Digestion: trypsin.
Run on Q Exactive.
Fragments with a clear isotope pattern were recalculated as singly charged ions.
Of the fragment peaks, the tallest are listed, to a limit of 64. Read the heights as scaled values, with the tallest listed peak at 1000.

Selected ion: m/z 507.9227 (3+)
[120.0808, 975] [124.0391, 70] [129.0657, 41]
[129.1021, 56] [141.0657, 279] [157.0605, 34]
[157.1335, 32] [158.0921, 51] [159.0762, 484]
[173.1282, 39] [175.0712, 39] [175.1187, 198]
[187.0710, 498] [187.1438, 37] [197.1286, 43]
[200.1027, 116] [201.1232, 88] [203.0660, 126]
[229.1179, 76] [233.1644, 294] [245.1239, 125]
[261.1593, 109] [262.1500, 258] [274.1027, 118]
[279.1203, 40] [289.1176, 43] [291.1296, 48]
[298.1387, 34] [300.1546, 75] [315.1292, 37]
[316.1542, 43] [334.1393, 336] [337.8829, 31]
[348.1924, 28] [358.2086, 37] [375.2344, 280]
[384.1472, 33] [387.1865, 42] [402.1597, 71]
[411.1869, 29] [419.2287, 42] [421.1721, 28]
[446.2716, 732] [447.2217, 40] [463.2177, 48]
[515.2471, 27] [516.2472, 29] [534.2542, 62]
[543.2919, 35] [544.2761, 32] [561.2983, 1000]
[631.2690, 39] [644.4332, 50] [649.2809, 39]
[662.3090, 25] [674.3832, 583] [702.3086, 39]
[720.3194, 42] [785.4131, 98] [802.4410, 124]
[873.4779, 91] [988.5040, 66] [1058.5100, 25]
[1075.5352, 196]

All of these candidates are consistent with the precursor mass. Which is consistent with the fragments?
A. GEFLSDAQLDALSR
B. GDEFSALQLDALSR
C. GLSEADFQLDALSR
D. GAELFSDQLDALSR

GEFLSDAQLDALSR, listed as A. Matched b and y ions: 16 for A, 8 for B, 9 for C and 9 for D.

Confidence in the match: high
Peak annotations: y1 175.12 | y2 262.15 | y3 375.23 | y4 446.27 | y5 561.30 | y6 674.38 | y7 802.44 | y8 873.48 | y9 988.50 | y10 1075.54 | b2 187.07 | b3 334.14 | b4 447.22 | b5 534.25 | b6 649.28 | b7 720.32 | y1-NH3 158.09 | y2-NH3 245.12 | y3-NH3 358.21 | y5-H2O 543.29 | y5-NH3 544.28 | y7-NH3 785.41 | y10-NH3 1058.51 | b5-H2O 516.25 | b6-H2O 631.27 | b7-H2O 702.31 | a2 159.08 | a4 419.23 | internal LS-CO 173.13 | internal SD-CO 175.07 | internal AQ 200.10 | internal LS 201.12 | internal SD 203.07 | internal LD 229.12 | internal FL-CO 233.16 | internal FL 261.16 | internal SDA 274.10 | internal LDA 300.15 | internal DAQ 315.13 | internal FLS 348.19 | internal LSDA 387.19 | internal SDAQ 402.16 | internal FLSD 463.22 | Imm-F 120.08